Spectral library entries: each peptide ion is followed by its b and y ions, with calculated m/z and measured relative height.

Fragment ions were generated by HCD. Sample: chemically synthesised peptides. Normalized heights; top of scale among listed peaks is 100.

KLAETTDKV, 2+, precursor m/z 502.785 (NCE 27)
118.086	11	y1
242.186	17	b2
246.181	22	y2
313.223	6	b3
442.266	17	b4
444.245	11	b8 2+
543.314	11	b5
563.304	17	y5
644.361	17	b6
692.346	11	y6
759.388	89	b7
763.383	100	y7
876.467	78	y8
887.483	22	b8

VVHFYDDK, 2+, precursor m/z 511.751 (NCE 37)
147.113	63	y1
199.144	8	b2
262.140	100	y2
336.203	55	b3
377.167	40	y3
412.682	43	y6 2+
462.217	7	y7 2+
483.271	6	b4
540.230	42	y4
687.298	56	y5
761.362	2	b6
824.357	23	y6
876.389	2	b7
923.426	3	y7

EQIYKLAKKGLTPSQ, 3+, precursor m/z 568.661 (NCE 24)
147.076	100	y1
234.108	20	y2
258.108	23	b2
331.161	46	y3
371.193	4	b3
432.209	9	y4
521.816	4	y10 2+
551.835	4	b9 2+
585.864	6	y11 2+
636.887	10	b11 2+
667.396	26	y12 2+
687.411	45	b12 2+
723.938	55	y13 2+
730.409	4	y7
735.938	7	b13 2+
775.435	3	b6
779.454	89	b14 2+
787.967	7	y14 2+
858.504	2	y8

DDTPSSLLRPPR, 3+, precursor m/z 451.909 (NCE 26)
231.061	14	b2
332.109	4	b3
369.224	18	y3
376.250	1	y6 2+
419.767	3	y7 2+
463.283	13	y8 2+
511.809	100	y9 2+
562.333	25	y10 2+
619.846	2	y11 2+

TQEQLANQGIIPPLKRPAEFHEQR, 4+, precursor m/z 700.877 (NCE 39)
175.119	18	y1
230.114	31	b2
303.178	30	y2
359.156	8	b3
432.220	2	y3
487.215	6	b4
503.276	6	y12 3+
535.627	8	y13 3+
569.279	3	y4
573.321	2	y14 3+
585.294	3	y9 2+
600.299	7	b5
649.342	5	y10 2+
671.336	4	b6
705.884	6	y11 2+
716.347	12	y5
754.410	30	y12 2+
802.936	100	y13 2+
845.390	2	y6
859.478	26	y14 2+
916.021	5	y15 2+
944.531	23	y16 2+
970.459	4	b9
1008.560	4	y17 2+
1013.480	21	y8
1065.582	5	y18 2+
1101.101	5	y19 2+
1157.643	1	y20 2+
1169.581	1	y9

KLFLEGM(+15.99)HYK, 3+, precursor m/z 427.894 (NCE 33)
147.113	40	y1
224.121	17	y3 2+
242.186	15	b2
310.176	70	y2
326.150	19	y5 2+
389.255	43	b3
390.671	6	y6 2+
447.235	89	y3
502.339	43	b4
520.747	13	y8 2+
577.289	6	y9 2+
594.270	13	y4
651.292	70	y5
688.403	6	b6
780.334	100	y6
893.419	55	y7
1040.487	11	y8

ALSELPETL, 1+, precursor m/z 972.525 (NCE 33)
132.102	5	y1
185.128	25	b2
233.150	25	y2
272.160	15	b3
362.192	6	y3
401.203	46	b4
459.245	100	y4
514.287	7	b5
572.329	11	y5
841.430	1	b8

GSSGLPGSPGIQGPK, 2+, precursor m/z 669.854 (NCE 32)
145.061	3	b2
289.114	6	b4
301.187	2	y3
348.706	2	y7 2+
402.198	6	b5
429.246	5	y4
469.259	23	y10 2+
599.351	2	y6
696.404	23	y7
783.436	6	y8
840.457	10	y9
937.510	100	y10
1107.616	1	y12